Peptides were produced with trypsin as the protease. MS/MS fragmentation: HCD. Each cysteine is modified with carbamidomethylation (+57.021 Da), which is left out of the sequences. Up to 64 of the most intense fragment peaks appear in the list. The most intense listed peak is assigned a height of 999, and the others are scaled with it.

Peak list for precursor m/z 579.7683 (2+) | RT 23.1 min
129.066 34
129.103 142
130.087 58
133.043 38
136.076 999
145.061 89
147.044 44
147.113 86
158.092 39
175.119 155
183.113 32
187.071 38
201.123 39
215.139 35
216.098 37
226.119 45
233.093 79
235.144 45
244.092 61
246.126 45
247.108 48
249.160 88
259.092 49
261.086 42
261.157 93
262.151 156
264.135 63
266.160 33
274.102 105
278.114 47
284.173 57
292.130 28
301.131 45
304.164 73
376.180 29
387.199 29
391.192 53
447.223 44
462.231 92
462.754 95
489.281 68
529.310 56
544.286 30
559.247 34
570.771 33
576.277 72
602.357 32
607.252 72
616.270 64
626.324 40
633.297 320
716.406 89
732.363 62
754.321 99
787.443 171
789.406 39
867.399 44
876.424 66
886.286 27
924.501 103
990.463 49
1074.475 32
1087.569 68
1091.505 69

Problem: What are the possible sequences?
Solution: {"QYIFCADNK": "99%"}

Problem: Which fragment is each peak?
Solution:
ion	m/z
y1-H2O	129.10
y1-NH3	130.09
imm C(cam)	133.04
imm Y	136.08
y1	147.11
y2	261.16
a2	264.14
b2	292.13
y3	376.18
b3-H2O	387.20
y4	447.22
p-H2O^2	570.77
y5	607.25
y6	754.32
y7	867.40
Likely also present: SGEVYLTNSYDNIHK (3+), giving b2 145.06, b3 274.10, y2 284.17, y5 626.32, y7 876.42, y8 990.46